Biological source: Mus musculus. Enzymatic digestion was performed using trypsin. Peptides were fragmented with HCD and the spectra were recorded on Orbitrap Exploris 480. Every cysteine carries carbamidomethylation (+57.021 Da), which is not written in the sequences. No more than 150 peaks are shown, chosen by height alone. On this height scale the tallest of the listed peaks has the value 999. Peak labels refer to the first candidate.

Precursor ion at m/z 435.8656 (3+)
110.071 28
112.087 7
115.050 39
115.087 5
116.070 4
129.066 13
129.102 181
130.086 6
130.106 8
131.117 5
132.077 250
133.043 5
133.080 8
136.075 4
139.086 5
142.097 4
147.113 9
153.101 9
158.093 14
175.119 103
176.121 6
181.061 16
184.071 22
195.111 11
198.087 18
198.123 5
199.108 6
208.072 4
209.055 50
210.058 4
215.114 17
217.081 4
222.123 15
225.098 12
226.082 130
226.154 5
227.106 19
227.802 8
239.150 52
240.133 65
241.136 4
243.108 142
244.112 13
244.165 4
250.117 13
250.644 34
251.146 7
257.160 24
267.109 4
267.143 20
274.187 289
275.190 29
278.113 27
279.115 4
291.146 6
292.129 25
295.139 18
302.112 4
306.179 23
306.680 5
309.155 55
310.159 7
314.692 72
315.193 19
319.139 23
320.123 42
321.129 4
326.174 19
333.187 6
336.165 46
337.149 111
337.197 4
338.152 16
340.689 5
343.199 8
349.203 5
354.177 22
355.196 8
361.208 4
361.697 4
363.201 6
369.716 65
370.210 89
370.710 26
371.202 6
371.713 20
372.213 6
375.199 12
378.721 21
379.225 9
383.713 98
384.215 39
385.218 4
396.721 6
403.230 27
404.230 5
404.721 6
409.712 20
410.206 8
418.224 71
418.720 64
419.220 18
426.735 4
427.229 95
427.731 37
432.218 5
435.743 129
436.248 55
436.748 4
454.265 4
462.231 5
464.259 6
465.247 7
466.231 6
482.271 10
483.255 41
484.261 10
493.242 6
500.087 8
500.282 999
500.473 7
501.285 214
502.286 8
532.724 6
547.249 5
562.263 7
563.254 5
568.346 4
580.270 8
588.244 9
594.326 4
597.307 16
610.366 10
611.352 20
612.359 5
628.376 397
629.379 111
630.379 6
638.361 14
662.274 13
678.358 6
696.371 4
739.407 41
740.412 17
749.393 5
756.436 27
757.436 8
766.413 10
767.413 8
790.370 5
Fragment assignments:
| m/z | ion |
|---|---|
| 112.087 | imm R-NH3 |
| 133.043 | imm C(cam) |
| 158.093 | y1-NH3 |
| 175.119 | y1 |
| 176.121 | y1 13C |
| 432.218 | y3 |
| 532.724 | y8++ |
| 547.249 | y4 |
| 588.244 | y9-NH3++ |
| 662.274 | y5 |
| 790.370 | y6 |
First choice: LQNCKDDEQR (60%)
Probable co-eluting peptide: NQKPEVR, charge 2, m/z 435.74; its peaks: b2 243.108, y2 274.187, b3 371.202, y3 403.230, y4 500.282, y5 628.376, b6 696.371, y6 756.436